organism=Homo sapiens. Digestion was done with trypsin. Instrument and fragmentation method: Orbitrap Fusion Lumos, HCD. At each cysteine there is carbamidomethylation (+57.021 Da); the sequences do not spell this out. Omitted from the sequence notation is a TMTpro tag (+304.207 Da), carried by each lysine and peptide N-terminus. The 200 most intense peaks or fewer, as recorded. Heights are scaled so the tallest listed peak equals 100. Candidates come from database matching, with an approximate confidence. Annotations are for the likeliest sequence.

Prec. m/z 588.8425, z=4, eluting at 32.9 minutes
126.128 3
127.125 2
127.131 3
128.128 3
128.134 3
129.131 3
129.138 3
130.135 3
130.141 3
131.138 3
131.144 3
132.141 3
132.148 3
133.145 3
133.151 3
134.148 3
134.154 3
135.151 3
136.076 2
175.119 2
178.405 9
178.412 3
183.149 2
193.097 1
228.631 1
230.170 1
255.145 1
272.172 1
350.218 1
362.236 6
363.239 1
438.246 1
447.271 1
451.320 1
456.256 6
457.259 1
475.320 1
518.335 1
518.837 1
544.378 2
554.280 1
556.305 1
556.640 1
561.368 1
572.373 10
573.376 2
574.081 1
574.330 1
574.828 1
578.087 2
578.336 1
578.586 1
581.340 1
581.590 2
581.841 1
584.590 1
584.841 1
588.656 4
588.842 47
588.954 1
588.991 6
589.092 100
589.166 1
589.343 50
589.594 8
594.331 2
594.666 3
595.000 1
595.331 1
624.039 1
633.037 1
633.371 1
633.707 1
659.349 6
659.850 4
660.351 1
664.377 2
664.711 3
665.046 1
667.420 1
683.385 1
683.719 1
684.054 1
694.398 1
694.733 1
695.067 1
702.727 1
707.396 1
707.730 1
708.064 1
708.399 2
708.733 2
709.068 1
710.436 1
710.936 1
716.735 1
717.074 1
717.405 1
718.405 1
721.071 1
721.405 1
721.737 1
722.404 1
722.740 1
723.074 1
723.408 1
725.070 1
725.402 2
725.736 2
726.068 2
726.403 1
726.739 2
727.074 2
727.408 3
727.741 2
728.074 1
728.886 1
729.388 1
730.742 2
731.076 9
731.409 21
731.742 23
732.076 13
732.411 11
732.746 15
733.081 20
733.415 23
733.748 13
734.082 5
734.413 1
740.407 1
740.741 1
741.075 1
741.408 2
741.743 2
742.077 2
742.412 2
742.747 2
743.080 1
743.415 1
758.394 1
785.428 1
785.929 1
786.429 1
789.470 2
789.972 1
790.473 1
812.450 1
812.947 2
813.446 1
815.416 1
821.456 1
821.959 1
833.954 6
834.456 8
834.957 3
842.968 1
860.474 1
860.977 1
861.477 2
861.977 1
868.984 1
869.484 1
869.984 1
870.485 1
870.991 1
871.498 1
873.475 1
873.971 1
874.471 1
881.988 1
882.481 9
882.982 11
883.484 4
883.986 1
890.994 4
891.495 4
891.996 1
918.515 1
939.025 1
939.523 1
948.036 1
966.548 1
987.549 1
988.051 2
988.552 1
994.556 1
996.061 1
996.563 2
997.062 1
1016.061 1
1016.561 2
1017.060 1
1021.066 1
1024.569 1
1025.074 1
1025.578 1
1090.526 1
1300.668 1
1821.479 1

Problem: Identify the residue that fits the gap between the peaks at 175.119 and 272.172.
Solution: Observed difference: 97.053. Matching residue: proline (P). Residue mass: 97.053.

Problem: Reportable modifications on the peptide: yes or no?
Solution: No.

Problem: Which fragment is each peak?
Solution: tag reporter = 126.128, tag reporter = 127.125, tag reporter = 127.131, tag reporter = 128.128, tag reporter = 128.134, tag reporter = 129.131, tag reporter = 129.138, tag reporter = 130.135, tag reporter = 130.141, tag reporter = 131.138, tag reporter = 131.144, tag reporter = 132.141, tag reporter = 132.148, tag reporter = 133.145, tag reporter = 133.151, tag reporter = 134.148, tag reporter = 134.154, tag reporter = 135.151, imm. Y = 136.076, y1 = 175.119, y4++ = 228.631, y2-NH3 = 255.145, y2 = 272.172, b1 = 362.236, b1 isotope = 363.239, y4-H2O = 438.246, y4 = 456.256, y4 isotope = 457.259, b7++ = 518.335, b7++ isotope = 518.837, a3 = 544.378, y10++ = 554.280, b3 = 572.373, b3 isotope = 573.376, p-NH3++++ = 584.590, p-NH3++++ isotope = 584.841, p++++ = 588.842, p++++ isotope = 589.092, p++++ 2nd isotope = 589.343, p++++ 3rd isotope = 589.594, y16+++ = 594.331, y16+++ isotope = 594.666, y16+++ 2nd isotope = 595.000, y16+++ 3rd isotope = 595.331, b15+++ = 633.037, b15+++ isotope = 633.371, b15+++ 2nd isotope = 633.707, y12++ = 659.349, y12++ isotope = 659.850, y12++ 2nd isotope = 660.351, y18+++ = 664.377, y18+++ isotope = 664.711, y18+++ 2nd isotope = 665.046, b17+++ = 694.398, b17+++ isotope = 694.733, b17+++ 2nd isotope = 695.067, b11++ = 710.436, b11++ isotope = 710.936, y13-NH3++ = 728.886, y13-NH3++ isotope = 729.388, y6-NH3 = 758.394, y14-NH3++ = 785.428, y14-NH3++ isotope = 785.929, y14-NH3++ 2nd isotope = 786.429, b13++ = 789.470, b13++ isotope = 789.972, b13++ 2nd isotope = 790.473, y7-NH3 = 815.416, y15-NH3++ = 833.954, y15-NH3++ isotope = 834.456, y15-NH3++ 2nd isotope = 834.957, y16-H2O++ = 881.988, y16-NH3++ = 882.481, y16-NH3++ isotope = 882.982, y16-NH3++ 2nd isotope = 883.484, y16-NH3++ 3rd isotope = 883.986, y16++ = 890.994, y16++ isotope = 891.495, y16++ 2nd isotope = 891.996, y17-NH3++ = 939.025, y17-NH3++ isotope = 939.523, y18-NH3++ = 987.549, y18-NH3++ isotope = 988.051, y18-NH3++ 2nd isotope = 988.552, y18++ = 996.061, y18++ isotope = 996.563, y18++ 2nd isotope = 997.062, y10-NH3 = 1090.526, y12-NH3 = 1300.668

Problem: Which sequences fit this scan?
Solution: GPLPPLRPLSSTGYRPSPR (firm, 99%)

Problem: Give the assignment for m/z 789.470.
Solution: That peak, m/z 789.470, is b13++: the first 13 residues (GPLPPLRPLSSTG), charge 2+.